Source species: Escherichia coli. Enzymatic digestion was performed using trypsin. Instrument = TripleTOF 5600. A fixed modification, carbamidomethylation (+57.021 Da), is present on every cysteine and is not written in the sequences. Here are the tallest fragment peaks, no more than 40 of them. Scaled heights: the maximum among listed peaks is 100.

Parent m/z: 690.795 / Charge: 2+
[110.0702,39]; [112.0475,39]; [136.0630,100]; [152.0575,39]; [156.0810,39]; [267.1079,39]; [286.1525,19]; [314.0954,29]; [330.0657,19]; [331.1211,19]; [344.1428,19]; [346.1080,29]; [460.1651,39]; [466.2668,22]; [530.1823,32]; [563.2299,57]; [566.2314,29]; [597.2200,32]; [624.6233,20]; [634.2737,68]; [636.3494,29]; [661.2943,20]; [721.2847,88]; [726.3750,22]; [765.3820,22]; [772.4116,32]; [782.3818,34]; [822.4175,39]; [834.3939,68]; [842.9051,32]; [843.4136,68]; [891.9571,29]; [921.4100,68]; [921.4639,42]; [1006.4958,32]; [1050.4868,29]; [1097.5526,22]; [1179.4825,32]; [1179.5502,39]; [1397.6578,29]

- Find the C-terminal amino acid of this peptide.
  Histidine, i.e. H.

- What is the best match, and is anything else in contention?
  SNEESISAMFEH 0.99

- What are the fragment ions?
  721.2847 (y6), 634.2737 (y5), 834.3939 (y7), 921.4100 (y8), 563.2299 (y4), 460.1651 (b4), 110.0702 (imm. H), 267.1079 (y2-18), 1179.4825 (y10), 530.1823 (b5-17), 314.0954 (b3-17), 331.1211 (b3)

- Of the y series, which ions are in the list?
  y4, y5, y6, y7, y8 and y10.